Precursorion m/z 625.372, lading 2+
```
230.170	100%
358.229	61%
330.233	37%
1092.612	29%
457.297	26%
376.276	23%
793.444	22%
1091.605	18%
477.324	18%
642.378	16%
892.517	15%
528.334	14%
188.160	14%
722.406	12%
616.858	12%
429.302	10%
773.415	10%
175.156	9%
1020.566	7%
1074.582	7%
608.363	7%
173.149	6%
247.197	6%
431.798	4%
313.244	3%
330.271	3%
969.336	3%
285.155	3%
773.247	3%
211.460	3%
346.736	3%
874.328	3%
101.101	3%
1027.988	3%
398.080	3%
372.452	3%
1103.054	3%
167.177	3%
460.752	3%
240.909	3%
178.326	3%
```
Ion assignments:
ion	m/z
cleaved tag	230.170
int(VAN)	285.155
a1	330.233
b1	358.229
y1	376.276
a2	429.302
b2	457.297
y2	477.324
b3	528.334
y3	608.363
p-17(2+)	616.858
b4	642.378
y4	722.406
b5	773.415
y5	793.444
y6	892.517
Call: [TMT6plex]-QVANMTK[TMT6plex], very strong
PTMs: a TMT 6/10/11-plex tag on the N-terminus and a TMT 6/10/11-plex tag on K7
Formula: C48[13C]8H98N12[15N]2O15S
Monoisotopic mass: 1248.7266 Da
Intensity explained: 72%
Bond coverage: 6 of 6
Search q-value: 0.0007
Protein: Fatty acid binding protein 3 (FABP3, G1T7R1)
Residues: 32-38
Measured neutral mass: 1248.729 Da
Stretches of unproven order: none

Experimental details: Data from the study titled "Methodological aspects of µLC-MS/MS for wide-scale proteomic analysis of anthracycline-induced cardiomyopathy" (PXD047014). organism=Oryctolagus cuniculus. Sample details: strain: New Zealand White; material: left ventricular myocardium; tmt channels: daunorubicin-treated and saline control, 3 animals each. The protein sample was treated with trypsin for digestion. Recorded with HCD fragmentation (instrument: Q Exactive).